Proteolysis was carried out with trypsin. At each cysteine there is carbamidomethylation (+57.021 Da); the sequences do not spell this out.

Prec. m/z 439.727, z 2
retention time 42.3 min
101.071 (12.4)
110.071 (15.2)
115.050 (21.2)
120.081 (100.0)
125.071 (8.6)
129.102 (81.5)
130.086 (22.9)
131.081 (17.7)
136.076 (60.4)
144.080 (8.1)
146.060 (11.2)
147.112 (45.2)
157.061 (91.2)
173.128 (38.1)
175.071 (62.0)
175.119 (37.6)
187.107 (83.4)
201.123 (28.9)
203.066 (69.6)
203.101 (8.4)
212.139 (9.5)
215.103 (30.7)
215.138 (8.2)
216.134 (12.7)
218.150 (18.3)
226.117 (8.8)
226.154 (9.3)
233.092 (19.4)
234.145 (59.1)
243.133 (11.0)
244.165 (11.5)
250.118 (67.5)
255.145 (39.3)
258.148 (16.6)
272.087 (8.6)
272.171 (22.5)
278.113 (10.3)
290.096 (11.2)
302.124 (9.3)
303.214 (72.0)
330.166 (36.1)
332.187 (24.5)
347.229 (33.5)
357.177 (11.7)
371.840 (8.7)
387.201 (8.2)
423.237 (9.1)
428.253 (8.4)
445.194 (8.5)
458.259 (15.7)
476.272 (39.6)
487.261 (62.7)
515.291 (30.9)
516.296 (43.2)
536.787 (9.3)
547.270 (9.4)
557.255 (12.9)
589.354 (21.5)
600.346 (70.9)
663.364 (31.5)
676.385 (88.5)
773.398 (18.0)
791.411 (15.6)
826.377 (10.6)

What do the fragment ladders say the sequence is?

For precursor m/z 439.727 and charge 2+: neutral mass 877.439 Da.

Stepping through the y ions from the C-terminus, beginning from water plus a proton (19.018):
y1 147.112: +128.094 = K
y2 234.145: +87.033 = S
y3 347.229: +113.084 = L/I
y4 476.272: +129.043 = E
y5 589.354: +113.082 = L/I
y6 676.385: +87.031 = S
y7 791.411: +115.026 = D
The whole peptide (MH+) lies 87.04 above the last y ion, matching S

b-ion ladder, read starting at the N-terminus, from a single proton (1.007):
b2 203.066: +202.059 = maybe A + M, or D + S; order not shown
b3 290.096: +87.030 = S

Peptide matched to the spectrum: SDSLEISK, computed mass 877.439 Da. The steps do not tell L from I, so the letters chosen there are not shown by the ladders.

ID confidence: 0.99
Fragment ions: 129.102 = y1-H2O; 130.086 = y1-NH3; 147.112 = y1; 175.071 = a2; 203.066 = b2; 216.134 = y2-H2O; 234.145 = y2; 272.087 = b3-H2O; 290.096 = b3; 330.166 = internal SLE; 347.229 = y3; 387.201 = y7-H2O++; 445.194 = internal DSLE; 458.259 = y4-H2O; 476.272 = y4; 589.354 = y5; 676.385 = y6; 773.398 = y7-H2O; 791.411 = y7